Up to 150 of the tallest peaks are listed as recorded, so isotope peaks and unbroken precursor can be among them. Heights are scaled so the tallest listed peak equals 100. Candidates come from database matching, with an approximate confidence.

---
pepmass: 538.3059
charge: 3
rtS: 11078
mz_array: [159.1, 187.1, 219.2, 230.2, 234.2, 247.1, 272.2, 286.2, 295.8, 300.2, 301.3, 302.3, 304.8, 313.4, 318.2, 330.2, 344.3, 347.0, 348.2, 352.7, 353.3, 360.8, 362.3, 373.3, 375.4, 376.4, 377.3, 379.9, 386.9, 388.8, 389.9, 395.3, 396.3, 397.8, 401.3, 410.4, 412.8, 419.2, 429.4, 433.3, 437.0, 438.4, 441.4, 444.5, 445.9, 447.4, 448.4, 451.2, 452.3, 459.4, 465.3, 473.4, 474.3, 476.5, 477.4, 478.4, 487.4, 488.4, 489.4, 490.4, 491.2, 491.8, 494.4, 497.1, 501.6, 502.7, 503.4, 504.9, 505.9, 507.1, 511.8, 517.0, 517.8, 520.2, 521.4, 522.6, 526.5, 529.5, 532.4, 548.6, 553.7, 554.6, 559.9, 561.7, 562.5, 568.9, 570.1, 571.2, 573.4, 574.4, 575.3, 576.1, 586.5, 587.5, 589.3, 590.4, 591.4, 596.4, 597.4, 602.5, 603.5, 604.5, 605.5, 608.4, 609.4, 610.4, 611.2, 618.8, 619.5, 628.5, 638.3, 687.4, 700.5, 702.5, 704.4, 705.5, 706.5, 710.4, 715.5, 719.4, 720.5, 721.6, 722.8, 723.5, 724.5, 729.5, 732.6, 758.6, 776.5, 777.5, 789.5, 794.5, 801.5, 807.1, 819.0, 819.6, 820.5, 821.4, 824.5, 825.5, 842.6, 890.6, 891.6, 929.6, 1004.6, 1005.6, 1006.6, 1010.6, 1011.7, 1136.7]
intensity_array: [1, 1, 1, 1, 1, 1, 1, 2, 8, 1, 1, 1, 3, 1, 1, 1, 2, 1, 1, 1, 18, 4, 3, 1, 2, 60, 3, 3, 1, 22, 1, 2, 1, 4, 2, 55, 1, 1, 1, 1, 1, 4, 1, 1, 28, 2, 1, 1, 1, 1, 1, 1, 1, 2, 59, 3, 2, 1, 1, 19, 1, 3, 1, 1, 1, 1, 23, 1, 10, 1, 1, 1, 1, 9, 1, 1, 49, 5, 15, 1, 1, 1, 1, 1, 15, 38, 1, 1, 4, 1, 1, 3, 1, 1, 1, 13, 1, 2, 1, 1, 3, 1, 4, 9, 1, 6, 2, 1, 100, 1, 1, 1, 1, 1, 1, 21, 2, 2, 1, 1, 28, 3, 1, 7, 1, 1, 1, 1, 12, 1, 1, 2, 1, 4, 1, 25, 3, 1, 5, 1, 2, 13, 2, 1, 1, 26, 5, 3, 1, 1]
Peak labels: y1 +K[TMT6plex] = 376.4, y2 +T = 477.4, y3 +M = 608.4, y3(2+) = 304.8, y4 +D = 723.5, y4(2+) = 362.3, y5 +A = 794.5, y5(2+) = 397.8, b3 +[TMT6plex]-LTE = 573.4, b4 +F = 720.5, b5 +V = 819.6, b5(2+) = 410.4, b6 +A = 890.6, b6(2+) = 445.9, b7 +D = 1005.6, b7(2+) = 503.4, b8(2+) +M = 568.9, b9(2+) +T = 619.5, y3-18 = 590.4, y4-18 = 705.5, y5-18 = 776.5, y5-18(2+) = 388.8, y6-18(2+) = 438.4, b5-18(2+) = 401.3, b9-18(2+) = 610.4, precursor-18(3+) = 532.4, y1 M+1 = 377.3, y2 M+1 = 478.4, b3 M+1 = 574.4, y3-18 M+1 = 591.4, y3 M+1 = 609.4, b4 M+1 = 721.6, y4 M+1 = 724.5, y5-18 M+1 = 777.5, b5 M+1 = 820.5, b6 M+1 = 891.6, b7 M+1 = 1006.6
Top hit: [TMT6plex]-LTEFVADMTK[TMT6plex], probability 99%
Formula: C67[13C]8H123N13[15N]2O21S
Monoisotopic mass: 1611.8948 Da
Organism: Homo sapiens

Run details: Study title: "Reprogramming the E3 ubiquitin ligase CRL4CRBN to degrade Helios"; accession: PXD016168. Sample organism: Homo sapiens. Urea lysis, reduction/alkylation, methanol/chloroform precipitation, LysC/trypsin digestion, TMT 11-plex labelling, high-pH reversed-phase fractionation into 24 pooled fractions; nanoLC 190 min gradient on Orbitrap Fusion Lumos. Recorded for this sample: run type: fraction series; strain: Jurkat; material: cells; health: T-cell acute lymphoblastic leukemia cell line; time: 4 hours; tmt channels: vehicle (DMSO) x3, ALV1 1 µM, ALV2 1 µM; fraction: 21. Protein cleavage by trypsin. Recorded with CID fragmentation (instrument: Orbitrap Fusion Lumos). Fragment masses are of low resolution, good to about 0.5 m/z.